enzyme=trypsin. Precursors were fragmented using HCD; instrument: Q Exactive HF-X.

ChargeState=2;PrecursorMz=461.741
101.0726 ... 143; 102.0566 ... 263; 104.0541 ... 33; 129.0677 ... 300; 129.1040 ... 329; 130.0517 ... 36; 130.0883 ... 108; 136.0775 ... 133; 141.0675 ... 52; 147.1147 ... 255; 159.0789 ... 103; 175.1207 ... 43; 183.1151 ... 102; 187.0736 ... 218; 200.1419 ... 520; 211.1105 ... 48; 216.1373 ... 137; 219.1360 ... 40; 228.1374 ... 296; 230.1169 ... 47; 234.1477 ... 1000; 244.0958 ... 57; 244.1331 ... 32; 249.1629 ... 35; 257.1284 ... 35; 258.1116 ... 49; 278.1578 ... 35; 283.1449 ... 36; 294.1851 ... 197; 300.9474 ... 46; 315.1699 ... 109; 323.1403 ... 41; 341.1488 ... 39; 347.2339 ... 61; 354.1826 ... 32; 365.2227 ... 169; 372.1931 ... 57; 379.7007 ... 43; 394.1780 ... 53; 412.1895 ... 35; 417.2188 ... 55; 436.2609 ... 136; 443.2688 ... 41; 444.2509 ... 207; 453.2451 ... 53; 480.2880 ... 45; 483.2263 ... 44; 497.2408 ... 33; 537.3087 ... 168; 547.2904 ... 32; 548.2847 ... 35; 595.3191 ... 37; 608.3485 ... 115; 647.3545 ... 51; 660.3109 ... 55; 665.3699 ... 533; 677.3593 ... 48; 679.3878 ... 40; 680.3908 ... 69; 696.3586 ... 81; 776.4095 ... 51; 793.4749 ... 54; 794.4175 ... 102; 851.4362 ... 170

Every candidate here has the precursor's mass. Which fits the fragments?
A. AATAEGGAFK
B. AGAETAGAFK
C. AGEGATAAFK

Option C. Per candidate, the matched b and y ions number 6 for A, 6 for B and 11 for C.

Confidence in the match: high
Identified fragments:
m/z 101.07: a2
m/z 102.06: imm(E)
m/z 129.07: b2
m/z 129.10: y1-H2O
m/z 130.09: y1-NH3
m/z 147.11: y1
m/z 230.12: a3
m/z 244.10: int GEG
m/z 244.13: int ATA
m/z 258.11: b3
m/z 294.19: y2
m/z 315.17: int ATAA
m/z 365.22: y3
m/z 417.22: y9-H2O^2+
m/z 436.26: y4
m/z 537.31: y5
m/z 608.35: y6
m/z 647.35: y7-H2O
m/z 665.37: y7
m/z 776.41: y8-H2O
m/z 794.42: y8
m/z 851.44: y9